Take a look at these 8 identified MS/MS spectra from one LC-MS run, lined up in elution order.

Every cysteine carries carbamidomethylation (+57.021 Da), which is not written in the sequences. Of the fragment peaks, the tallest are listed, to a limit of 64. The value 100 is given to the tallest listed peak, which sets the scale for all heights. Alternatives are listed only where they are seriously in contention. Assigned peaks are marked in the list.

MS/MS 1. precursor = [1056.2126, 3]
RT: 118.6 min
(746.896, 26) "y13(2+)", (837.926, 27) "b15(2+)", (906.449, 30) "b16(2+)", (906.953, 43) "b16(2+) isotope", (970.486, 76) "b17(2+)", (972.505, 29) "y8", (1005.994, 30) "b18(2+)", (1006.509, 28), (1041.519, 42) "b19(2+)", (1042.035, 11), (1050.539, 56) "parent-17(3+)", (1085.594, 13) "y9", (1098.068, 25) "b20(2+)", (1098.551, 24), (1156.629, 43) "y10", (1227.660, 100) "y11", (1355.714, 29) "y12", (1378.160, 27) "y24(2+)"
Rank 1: LGIKPEAREEHADEVHQAAIEQALVEQR
Probability correct: 0.90
Alternative assignments: n/a
Share of listed intensity explained: 90%; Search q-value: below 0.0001; From protein: Biotin synthase (bioB, Q88QX2); Order not fixed by the main ion series: L1-K4, P5-V15, E21-R28

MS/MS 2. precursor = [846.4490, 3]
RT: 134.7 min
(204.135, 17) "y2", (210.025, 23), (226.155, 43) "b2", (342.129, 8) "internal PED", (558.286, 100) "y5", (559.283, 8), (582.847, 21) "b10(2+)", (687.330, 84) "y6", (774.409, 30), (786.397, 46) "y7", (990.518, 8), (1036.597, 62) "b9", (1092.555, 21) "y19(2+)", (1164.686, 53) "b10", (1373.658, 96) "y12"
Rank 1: KPKPQASLWKPEDFVVEPQEGK
Probability correct: 0.90
Alternative assignments: n/a
Share of listed intensity explained: 89%; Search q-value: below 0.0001; From protein: ATP-dependent RNA helicase RhlB (rhlB, A0AAP9SRB3); Order not fixed by the main ion series: K1-P2, P4-W9, P11-V15, P18-E20, G21-K22

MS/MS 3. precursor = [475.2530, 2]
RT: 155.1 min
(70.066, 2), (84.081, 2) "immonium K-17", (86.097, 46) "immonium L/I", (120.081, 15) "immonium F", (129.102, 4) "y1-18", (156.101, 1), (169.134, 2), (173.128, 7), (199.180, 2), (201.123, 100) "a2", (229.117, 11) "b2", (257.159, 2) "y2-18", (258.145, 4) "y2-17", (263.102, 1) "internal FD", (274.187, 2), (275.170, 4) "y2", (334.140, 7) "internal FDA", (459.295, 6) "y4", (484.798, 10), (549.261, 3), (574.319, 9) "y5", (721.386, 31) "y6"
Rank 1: DIFDALQK
Probability correct: 0.99
Alternative assignments: n/a
Share of listed intensity explained: 89%; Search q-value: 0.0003; From protein: 2-oxoglutarate dehydrogenase E1 component (sucA, Q88FA9); Order not fixed by the main ion series: D1-I2, A5-L6, Q7-K8

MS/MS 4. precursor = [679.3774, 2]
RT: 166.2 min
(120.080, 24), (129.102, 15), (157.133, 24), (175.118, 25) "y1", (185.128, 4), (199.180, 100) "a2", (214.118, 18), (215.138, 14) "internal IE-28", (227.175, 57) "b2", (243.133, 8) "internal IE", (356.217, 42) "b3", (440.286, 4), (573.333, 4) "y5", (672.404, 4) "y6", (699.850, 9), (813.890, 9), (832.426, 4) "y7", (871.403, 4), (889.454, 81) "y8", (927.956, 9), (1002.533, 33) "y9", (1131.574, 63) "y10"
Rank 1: IIEIGCVEVIGR
Probability correct: 0.85
Alternative assignments: IIEIGCVEVLGR, 0.15
Share of listed intensity explained: 78%; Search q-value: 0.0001; From protein: DNA polymerase III subunit epsilon (dnaQ, Q88FF6); Order not fixed by the main ion series: E8-G11

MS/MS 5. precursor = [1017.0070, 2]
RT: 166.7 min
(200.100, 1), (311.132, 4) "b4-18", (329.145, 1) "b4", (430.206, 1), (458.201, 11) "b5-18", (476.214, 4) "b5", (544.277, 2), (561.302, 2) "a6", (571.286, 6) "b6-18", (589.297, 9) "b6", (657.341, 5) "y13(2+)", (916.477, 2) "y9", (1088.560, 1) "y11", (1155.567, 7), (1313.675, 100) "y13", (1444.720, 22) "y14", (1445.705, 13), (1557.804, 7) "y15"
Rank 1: EGAAFLMPQATTGAAQLAER
Probability correct: 0.90
Alternative assignments: n/a
Share of listed intensity explained: 87%; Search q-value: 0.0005; From protein: UDP-N-acetylglucosamine--N-acetylmuramyl-(pentapeptide) pyrophosphoryl-undecaprenol N-acetylglucosamine transferase (murG, Q88N76); Order not fixed by the main ion series: E1-A4, P8-Q9, A10-T11, T12-R20

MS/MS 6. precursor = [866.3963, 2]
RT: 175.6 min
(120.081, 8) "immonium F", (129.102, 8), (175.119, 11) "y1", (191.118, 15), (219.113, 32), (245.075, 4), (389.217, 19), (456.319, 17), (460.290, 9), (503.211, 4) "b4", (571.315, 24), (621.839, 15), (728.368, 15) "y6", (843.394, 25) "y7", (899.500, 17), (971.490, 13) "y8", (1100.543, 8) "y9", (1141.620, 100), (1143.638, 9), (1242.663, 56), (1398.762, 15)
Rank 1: [-17.0265]-QYLDEEKDFTAFSR
Probability correct: 0.90
Alternative assignments: n/a
Share of listed intensity explained: 20%; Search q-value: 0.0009; From protein: Nucleoid-associated protein PP_0973 (PP_0973, Q88P80); Order not fixed by the main ion series: Q1-D4, F9-S13

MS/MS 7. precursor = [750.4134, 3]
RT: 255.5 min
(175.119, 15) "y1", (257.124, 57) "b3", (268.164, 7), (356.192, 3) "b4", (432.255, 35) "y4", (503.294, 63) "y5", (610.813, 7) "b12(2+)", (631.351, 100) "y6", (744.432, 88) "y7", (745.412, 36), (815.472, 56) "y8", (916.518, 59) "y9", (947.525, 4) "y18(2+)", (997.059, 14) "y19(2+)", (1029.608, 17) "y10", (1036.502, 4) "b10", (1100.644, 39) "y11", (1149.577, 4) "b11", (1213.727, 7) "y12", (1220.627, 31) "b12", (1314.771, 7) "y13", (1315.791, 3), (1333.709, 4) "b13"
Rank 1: GAQVDDIVHTIALTAIQASVAR
Probability correct: 0.99
Alternative assignments: n/a
Share of listed intensity explained: 93%; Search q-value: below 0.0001; From protein: Phosphate acetyltransferase (pta, Q88PS4); Order not fixed by the main ion series: G1-Q3, D5-H9, S19-A21

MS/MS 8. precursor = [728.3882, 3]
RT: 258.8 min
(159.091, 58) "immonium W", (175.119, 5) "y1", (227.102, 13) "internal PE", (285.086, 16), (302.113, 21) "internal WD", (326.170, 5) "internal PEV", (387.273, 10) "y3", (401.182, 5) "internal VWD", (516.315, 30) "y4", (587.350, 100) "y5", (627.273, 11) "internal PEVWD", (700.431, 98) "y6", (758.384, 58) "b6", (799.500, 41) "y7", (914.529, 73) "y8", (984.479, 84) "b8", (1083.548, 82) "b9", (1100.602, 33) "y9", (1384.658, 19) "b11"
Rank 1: MVERELPEVWDVLAEVIR
Probability correct: 0.99
Alternative assignments: n/a
Share of listed intensity explained: 98%; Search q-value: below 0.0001; From protein: DNA-directed RNA polymerase subunit beta' (rpoC, Q88QP1); Order not fixed by the main ion series: M1-L6, P7-E8, V16-I17

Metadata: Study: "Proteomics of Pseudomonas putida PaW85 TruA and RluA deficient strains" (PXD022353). The sample analysed here came from Pseudomonas putida KT2440. Conditions of this sample: strain: PaW85 (KT2440 isogenic); material: whole cells; genotype: rluA deletion; medium: M9 glucose + casamino acids; time: mid-log phase. Proteins were cut into peptides with trypsin. These spectra were measured on LTQ Orbitrap XL.